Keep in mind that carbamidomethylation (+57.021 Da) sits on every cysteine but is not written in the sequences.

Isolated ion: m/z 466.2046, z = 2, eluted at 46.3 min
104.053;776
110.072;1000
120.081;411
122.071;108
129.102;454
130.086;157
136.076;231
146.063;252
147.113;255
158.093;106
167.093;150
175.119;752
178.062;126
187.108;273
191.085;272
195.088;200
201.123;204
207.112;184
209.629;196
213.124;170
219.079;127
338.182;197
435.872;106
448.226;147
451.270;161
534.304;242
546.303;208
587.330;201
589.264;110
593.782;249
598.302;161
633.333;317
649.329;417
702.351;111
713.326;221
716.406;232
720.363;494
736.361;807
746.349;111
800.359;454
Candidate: MSDM(+15.99)IYR
Reliability: 99%
Modified residues: oxidation on M4 | Molecular formula: C38H62N10O13S2 | Monoisotopic mass: 930.3939 Da | Matched intensity: 43% | Bond coverage: 6 of 6 | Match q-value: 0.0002 | Observed mass: 930.395 Da | Stretches of unproven order: none
Explained peaks: 736.361 is y6-CH4SO | 104.053 is M immonium | 175.119 is y1 | 800.359 is y6 | 649.329 is y5-CH4SO | 191.085 is a2 | 534.304 is y4-CH4SO | 136.076 is Y immonium | 713.326 is y5 | 338.182 is y2 | 451.270 is y3 | 598.302 is y4 | 219.079 is b2 | 158.093 is y1-NH3

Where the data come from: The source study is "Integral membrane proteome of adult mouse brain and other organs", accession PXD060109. Derived from Mus musculus. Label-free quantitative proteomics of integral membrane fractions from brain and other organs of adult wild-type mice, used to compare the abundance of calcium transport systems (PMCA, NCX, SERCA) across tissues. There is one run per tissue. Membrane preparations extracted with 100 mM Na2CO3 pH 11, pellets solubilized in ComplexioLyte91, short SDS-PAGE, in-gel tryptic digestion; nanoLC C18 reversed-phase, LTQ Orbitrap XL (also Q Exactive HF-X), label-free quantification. Sample details: genotype: wild type; material: intestine; extract: integral membrane fraction (carbonate-extracted); time: adult. Digested with trypsin.